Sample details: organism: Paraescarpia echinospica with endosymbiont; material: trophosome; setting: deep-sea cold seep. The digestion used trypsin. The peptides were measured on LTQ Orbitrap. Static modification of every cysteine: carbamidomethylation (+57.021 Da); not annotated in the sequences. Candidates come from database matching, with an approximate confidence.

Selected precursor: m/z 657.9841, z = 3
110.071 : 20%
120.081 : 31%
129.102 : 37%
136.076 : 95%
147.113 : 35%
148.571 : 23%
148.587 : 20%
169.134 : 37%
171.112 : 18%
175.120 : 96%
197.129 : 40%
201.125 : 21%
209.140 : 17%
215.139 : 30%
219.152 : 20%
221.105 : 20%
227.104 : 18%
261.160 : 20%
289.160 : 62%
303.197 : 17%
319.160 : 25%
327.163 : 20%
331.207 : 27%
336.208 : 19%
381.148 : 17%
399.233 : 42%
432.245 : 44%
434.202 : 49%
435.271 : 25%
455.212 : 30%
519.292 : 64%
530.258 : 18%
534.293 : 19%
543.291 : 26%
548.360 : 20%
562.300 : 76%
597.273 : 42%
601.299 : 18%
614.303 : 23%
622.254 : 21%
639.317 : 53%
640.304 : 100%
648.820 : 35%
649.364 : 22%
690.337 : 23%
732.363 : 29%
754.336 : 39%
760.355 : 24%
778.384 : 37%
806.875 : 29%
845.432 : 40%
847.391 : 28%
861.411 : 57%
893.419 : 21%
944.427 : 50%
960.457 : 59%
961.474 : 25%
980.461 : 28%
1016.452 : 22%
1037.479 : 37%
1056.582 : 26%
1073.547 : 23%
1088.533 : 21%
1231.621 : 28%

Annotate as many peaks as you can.
175.120 = y_1; 519.292 = y_5; 1037.479 = y_10; 778.384 = y_7; 980.461 = y_9; 435.271 = b_4; 760.355 = y_16-H2O²⁺; 893.419 = y_8; 548.360 = b_5; 110.071 = Imm-H; 336.208 = b_3; 303.197 = b_6²⁺; 209.140 = a_2

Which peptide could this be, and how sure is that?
{"HVVVIGGGDTGSDCVGTSVR": "very likely, 90%"}